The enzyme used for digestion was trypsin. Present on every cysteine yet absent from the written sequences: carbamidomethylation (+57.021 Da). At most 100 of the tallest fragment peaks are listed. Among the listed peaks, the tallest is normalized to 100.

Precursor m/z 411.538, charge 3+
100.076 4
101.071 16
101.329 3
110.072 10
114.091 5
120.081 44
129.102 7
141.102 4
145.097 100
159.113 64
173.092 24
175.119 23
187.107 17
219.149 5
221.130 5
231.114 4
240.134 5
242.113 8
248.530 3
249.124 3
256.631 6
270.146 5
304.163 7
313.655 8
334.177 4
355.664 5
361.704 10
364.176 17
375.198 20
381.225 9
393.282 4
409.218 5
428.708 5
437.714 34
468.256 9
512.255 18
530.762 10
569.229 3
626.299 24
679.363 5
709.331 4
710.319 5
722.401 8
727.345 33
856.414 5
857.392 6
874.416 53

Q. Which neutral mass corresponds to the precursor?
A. The calculation (m/z − 1.00728) × 3 returns 1231.592 Da.

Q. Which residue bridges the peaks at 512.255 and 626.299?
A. It works out to 114.044, which fits asparagine (N) (residue mass 114.043).

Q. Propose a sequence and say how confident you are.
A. TASVFTNHAER
How sure: 0.99
Other contenders: n/a

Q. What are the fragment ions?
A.
110.072	H immonium
120.081	F immonium
145.097	a2+
159.113	int. SV-CO
173.092	b2+
175.119	y1+
187.107	int. SV
221.130	int. FT-CO
231.114	int. FT-H2O
242.113	b3-H2O+
249.124	int. FT
256.631	y4++
304.163	y2+
313.655	y5++
334.177	int. SVF
355.664	y6-NH3++
364.176	y6++
375.198	y3+
428.708	y7-H2O++
437.714	y7++
512.255	y4+
530.762	y9++
626.299	y5+
709.331	y6-H2O+
710.319	y6-NH3+
727.345	y6+
856.414	y7-H2O+
857.392	y7-NH3+
874.416	y7+

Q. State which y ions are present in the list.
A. y1, y2, y3, y4, y5, y6, y7 and y9.

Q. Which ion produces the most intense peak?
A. The peak at m/z 145.097 comes from a2+, that is, the first 2 residues (TA), charge 1+, minus CO.

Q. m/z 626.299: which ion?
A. Peak m/z 626.299 -> y5+: the last 5 residues (NHAER), charge 1+.

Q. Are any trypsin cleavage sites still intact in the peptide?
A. No.